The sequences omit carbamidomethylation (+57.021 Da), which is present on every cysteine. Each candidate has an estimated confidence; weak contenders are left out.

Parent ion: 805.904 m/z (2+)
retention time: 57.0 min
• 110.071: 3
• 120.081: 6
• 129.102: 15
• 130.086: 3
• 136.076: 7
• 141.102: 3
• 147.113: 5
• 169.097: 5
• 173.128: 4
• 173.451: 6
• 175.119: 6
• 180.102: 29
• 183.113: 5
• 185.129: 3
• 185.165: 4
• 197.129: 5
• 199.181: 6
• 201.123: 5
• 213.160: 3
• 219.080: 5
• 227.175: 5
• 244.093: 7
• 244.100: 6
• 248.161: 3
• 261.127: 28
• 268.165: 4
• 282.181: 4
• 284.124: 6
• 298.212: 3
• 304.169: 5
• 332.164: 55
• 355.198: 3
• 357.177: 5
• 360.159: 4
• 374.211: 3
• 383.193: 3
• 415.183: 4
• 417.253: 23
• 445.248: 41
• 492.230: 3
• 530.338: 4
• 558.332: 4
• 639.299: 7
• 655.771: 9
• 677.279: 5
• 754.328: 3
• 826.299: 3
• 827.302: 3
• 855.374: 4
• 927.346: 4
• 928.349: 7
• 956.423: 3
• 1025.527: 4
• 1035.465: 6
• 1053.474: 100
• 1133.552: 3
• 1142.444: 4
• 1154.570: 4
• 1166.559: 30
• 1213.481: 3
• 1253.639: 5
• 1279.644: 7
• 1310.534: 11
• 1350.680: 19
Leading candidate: IM[Oxidation]AIIPTTDFDETK
Estimated confidence: very strong, 99%
PTMs: oxidation on M2
Chemical formula: C71H115N15O25S
Matched intensity: 70%
Backbone bonds with an ion: 11 of 13
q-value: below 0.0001
Explained peaks:
• 110.071: 3 = ?
• 120.081: 6 = imm(F)
• 129.102: 15 = y1-H2O
• 130.086: 3 = y1-NH3
• 136.076: 7 = ?
• 141.102: 3 = ?
• 147.113: 5 = y1
• 169.097: 5 = ?
• 173.128: 4 = ?
• 173.451: 6 = ?
• 175.119: 6 = ?
• 180.102: 29 = ?
• 183.113: 5 = ?
• 185.129: 3 = internal AI
• 185.165: 4 = ?
• 197.129: 5 = b2-CH4SO
• 199.181: 6 = internal II-CO
• 201.123: 5 = ?
• 213.160: 3 = ?
• 219.080: 5 = internal M[Oxidation]A
• 227.175: 5 = internal II
• 244.093: 7 = ?
• 244.100: 6 = ?
• 248.161: 3 = y2
• 261.127: 28 = b2
• 268.165: 4 = b3-CH4SO
• 282.181: 4 = ?
• 284.124: 6 = ?
• 298.212: 3 = internal AII
• 304.169: 5 = a3
• 332.164: 55 = b3
• 355.198: 3 = ?
• 357.177: 5 = ?
• 360.159: 4 = ?
• 374.211: 3 = ?
• 383.193: 3 = ?
• 415.183: 4 = internal PTTD
• 417.253: 23 = a4
• 445.248: 41 = b4
• 492.230: 3 = y4
• 530.338: 4 = a5
• 558.332: 4 = b5
• 639.299: 7 = y5
• 655.771: 9 = ?
• 677.279: 5 = internal PTTDFD
• 754.328: 3 = y6
• 826.299: 3 = ?
• 827.302: 3 = ?
• 855.374: 4 = y7
• 927.346: 4 = ?
• 928.349: 7 = ?
• 956.423: 3 = y8
• 1025.527: 4 = ?
• 1035.465: 6 = y9-H2O
• 1053.474: 100 = y9
• 1133.552: 3 = ?
• 1142.444: 4 = ?
• 1154.570: 4 = ?
• 1166.559: 30 = y10
• 1213.481: 3 = ?
• 1253.639: 5 = ?
• 1279.644: 7 = y11
• 1310.534: 11 = ?
• 1350.680: 19 = y12

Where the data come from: Species listed for the study: Sulfurospirillum multivorans and Sulfurospirillum cavolei NBRC 109482. Sample details: material: cells; extract: crude extract, short SDS gel cleanup. Peptides were produced with trypsin as the protease. Fragmentation was carried out by HCD, with Orbitrap Fusion as the instrument.